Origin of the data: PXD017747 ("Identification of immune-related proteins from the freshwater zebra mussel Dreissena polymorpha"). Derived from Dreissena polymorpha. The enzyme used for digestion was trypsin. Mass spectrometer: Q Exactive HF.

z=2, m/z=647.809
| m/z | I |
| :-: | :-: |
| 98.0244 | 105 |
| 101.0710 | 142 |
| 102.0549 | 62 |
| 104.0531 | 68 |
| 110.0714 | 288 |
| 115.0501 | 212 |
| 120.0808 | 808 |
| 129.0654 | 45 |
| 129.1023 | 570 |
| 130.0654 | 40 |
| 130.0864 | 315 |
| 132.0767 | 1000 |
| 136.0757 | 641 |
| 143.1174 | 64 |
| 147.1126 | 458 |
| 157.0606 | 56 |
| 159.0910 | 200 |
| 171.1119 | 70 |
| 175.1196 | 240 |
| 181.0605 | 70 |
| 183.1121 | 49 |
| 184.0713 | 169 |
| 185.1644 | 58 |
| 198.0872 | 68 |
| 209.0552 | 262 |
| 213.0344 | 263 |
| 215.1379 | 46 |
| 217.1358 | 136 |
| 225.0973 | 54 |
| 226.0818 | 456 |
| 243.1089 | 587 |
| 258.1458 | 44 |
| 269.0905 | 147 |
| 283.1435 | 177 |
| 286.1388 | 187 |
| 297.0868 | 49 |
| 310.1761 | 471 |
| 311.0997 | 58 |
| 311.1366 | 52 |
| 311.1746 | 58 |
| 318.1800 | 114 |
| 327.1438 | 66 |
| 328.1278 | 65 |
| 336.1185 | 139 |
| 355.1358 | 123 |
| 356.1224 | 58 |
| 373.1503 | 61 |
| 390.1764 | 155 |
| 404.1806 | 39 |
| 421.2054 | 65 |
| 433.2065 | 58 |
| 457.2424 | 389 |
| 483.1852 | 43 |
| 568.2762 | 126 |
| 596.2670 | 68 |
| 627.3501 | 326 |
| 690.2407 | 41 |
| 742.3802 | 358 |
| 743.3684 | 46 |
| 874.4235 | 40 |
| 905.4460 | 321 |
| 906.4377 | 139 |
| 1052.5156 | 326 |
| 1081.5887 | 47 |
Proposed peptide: NQFYDGLFYK (prob. 99%)
Elemental formula: C63H83N13O17; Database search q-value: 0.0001; Taxon: Dreissena polymorpha
Marked peaks:
Q immonium: 101.0710
F immonium: 120.0808
y1-18: 129.1023
y1-17: 130.0864
Y immonium: 136.0757
int. GL-28: 143.1174
y1: 147.1126
int. GL: 171.1119
b2-18: 225.0973
b2-17: 226.0818
b2: 243.1089
int. FY-28: 283.1435
int. DGL: 286.1388
y2: 310.1761
int. FY: 311.1366
int. GLF: 318.1800
int. YDG: 336.1185
b3-17: 373.1503
b3: 390.1764
int. DGLF: 433.2065
y3: 457.2424
int. FYDG: 483.1852
y5: 627.3501
y6: 742.3802
y7: 905.4460
y8: 1052.5156